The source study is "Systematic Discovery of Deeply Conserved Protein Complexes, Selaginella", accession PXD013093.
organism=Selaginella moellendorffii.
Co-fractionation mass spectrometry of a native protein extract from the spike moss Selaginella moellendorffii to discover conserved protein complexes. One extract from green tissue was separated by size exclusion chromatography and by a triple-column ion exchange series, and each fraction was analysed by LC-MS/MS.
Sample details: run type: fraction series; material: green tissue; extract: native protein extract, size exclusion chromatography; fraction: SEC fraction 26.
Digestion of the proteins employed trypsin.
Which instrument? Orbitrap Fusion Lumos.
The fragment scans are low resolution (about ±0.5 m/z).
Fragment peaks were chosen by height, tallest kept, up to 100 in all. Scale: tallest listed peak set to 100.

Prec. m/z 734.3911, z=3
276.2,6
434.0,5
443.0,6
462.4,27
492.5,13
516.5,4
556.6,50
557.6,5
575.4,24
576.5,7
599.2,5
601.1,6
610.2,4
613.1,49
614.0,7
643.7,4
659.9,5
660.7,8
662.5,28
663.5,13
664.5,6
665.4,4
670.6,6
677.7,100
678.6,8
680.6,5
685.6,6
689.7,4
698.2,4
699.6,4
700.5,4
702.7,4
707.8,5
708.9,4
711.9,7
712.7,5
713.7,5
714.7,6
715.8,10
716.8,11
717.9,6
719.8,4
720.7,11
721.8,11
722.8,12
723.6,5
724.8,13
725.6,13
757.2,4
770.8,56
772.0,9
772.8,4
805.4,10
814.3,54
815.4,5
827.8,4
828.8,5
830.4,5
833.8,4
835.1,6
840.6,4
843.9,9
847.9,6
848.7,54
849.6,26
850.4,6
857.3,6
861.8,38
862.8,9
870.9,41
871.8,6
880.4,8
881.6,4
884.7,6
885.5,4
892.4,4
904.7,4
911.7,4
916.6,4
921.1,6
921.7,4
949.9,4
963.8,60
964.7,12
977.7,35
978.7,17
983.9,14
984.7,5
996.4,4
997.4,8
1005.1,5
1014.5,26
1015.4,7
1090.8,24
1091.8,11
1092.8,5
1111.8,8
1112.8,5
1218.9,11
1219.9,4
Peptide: AHAVHPVTAVQLEWSLWTR, very strong, 99%
Mods: none; Chemical formula: C102H153N29O26; Matched intensity: 67%; Order not fixed by the main ion series: A1-H2, A3-H5, P6-A9, T18-R19
Fragment annotation: y2 +TR (276.2) | y3 +W (462.4) | y4 +L (575.4) | y5 +S (662.5) | y6 +W (848.7) | y7 +E (977.7) | y8 +L (1090.8) | y9 +Q (1218.9) | y9++ (610.2) | y14++ (843.9) | y17++ +AVH (997.4) | b5 (516.5) | b9 (884.7) | b9++ (443.0) | b10 +V (983.9) | b10++ (492.5) | b11 +Q (1111.8) | b11++ (556.6) | b12++ +L (613.1) | b13++ +E (677.7) | b14++ +W (770.8) | b15++ +S (814.3) | b16++ +L (870.9) | b17++ +W (963.8) | b15-H2O++ (805.4) | b16-H2O++ (861.8) | y4 13C (576.5) | y5 13C (663.5) | y6 13C (849.6) | y7 13C (978.7) | b10 13C (984.7) | y8 13C (1091.8) | b11 13C (1112.8) | y9 13C (1219.9)